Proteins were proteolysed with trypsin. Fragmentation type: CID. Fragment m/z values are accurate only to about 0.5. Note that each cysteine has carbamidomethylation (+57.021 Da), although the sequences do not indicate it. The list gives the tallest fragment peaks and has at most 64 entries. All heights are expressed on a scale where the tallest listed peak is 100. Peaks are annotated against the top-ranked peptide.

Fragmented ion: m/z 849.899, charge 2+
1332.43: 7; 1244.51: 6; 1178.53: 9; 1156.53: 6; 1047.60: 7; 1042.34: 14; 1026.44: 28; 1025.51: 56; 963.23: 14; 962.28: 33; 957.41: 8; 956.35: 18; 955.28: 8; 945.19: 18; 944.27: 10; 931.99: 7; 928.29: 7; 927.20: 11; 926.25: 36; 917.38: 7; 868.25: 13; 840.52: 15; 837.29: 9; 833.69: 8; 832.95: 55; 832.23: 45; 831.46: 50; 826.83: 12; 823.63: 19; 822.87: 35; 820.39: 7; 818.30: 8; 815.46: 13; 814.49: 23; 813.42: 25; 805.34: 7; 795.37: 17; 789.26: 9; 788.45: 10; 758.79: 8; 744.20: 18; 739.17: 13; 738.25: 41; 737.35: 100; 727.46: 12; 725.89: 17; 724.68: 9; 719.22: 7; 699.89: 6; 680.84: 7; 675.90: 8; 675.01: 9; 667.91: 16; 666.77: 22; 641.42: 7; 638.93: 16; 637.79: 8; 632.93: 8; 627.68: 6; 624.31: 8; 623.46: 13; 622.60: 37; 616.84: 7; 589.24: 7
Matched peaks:
737.35 → y7+
868.25 → y8+
955.28 → y9+
744.20 → b7+
831.46 → b8+
962.28 → b9+
1156.53 → b11+
719.22 → y7-H2O+
813.42 → b8-H2O+
944.27 → b9-H2O+
1332.43 → b13-H2O+
738.25 → y7+ iso1
963.23 → b9+ iso1
Candidate peptides:
1. VDEAETVSMPPPPSDK (prob. 0.90)
Calculated monoisotopic mass: 1697.7818 Da
Share of listed intensity explained: 30%
Measured neutral mass: 1697.783 Da
Order taken from the database: V1-V7, P12-K16